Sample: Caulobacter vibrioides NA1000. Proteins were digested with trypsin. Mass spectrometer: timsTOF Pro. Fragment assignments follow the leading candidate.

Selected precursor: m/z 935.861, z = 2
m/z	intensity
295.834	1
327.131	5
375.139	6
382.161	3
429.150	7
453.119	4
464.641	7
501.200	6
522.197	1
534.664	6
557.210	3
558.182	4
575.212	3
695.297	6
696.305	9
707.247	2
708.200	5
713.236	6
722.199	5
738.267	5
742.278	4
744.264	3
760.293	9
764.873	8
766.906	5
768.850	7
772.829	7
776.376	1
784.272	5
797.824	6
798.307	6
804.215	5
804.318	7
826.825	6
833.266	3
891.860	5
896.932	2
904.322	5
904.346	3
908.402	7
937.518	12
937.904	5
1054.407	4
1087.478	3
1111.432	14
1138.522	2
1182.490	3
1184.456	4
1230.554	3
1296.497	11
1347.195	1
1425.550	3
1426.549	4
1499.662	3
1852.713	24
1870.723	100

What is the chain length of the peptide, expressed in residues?
Residues: 18.

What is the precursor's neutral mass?
By the relation M = (m/z − 1.00728) × 2, M is 1869.707 Da.

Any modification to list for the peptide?
No modification to report.

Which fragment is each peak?
- 375.139: b3
- 382.161: y3
- 429.150: b4-NH3
- 501.200: y4-H2O
- 557.210: b5-H2O
- 558.182: b5-NH3
- 575.212: b5
- 742.278: b8-H2O
- 760.293: b8
- 826.825: b16^2
- 904.346: b10
- 1054.407: y9
- 1111.432: y10
- 1182.490: y11
- 1296.497: y13
- 1425.550: y14
- 1426.549: y14 M+1
- 1870.723: p

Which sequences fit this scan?
* QDMAEGGAGSFEGDHYEA (prob. 99%)

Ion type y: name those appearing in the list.
y3, y9, y10, y11, y13 and y14.

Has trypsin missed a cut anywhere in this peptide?
There are none.

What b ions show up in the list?
b3, b5, b8, b10 and b16.

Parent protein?
Large ribosomal subunit protein bL9 (rplI, B8GVN4), residues 177 to 194.